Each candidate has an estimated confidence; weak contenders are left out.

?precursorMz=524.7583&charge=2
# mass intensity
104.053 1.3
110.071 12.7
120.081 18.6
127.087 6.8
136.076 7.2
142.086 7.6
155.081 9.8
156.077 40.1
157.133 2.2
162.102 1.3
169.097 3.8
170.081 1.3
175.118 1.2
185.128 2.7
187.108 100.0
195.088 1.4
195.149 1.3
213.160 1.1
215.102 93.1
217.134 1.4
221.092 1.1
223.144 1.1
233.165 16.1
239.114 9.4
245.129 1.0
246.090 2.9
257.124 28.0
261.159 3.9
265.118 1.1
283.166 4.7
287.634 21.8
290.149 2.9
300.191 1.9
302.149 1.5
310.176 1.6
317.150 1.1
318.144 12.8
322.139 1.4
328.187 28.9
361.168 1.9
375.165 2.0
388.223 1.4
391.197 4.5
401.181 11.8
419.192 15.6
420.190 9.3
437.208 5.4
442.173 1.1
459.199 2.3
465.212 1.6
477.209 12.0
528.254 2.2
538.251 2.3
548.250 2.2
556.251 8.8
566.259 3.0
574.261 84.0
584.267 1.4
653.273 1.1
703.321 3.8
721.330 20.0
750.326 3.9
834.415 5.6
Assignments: immonium H (110.07); immonium F (120.08); int PG-CO (127.09); immonium Y (136.08); int PG (155.08); y1 (156.08); a2 (187.11); int VL (213.16); b2 (215.10); int FP-CO (217.13); int GY (221.09); int LF-CO (233.17); y2-H2O (239.11); int FP (245.13); y2 (257.12); int LF (261.16); int YT (265.12); y5++ (287.63); a3 (300.19); int FPG (302.15); b3-H2O (310.18); int PGY (318.14); int GYT (322.14); b3 (328.19); y6++ (361.17); int PGYT (419.19); y3 (420.19); y4-H2O (459.20); int FPGY (465.21); y4 (477.21); y5-H2O (556.25); y5 (574.26); y6-H2O (703.32); y6 (721.33); y7 (834.42)
Assignment: DVLFPGYTH (very high, 99%)
Modified residues: none
Calculated mass: 1047.5025 Da
Mass error: -0.5 ppm
Intensity explained: 88%
Backbone bonds with an ion: 7 of 8
Source protein: Argininosuccinate lyase (ASL, P04424)
Location: 152-160
Precursor neutral mass: 1047.502 Da

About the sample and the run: organism=Homo sapiens. Conditions of this sample: method: Q Exactive, LC-MS/MS. Fragmented by HCD.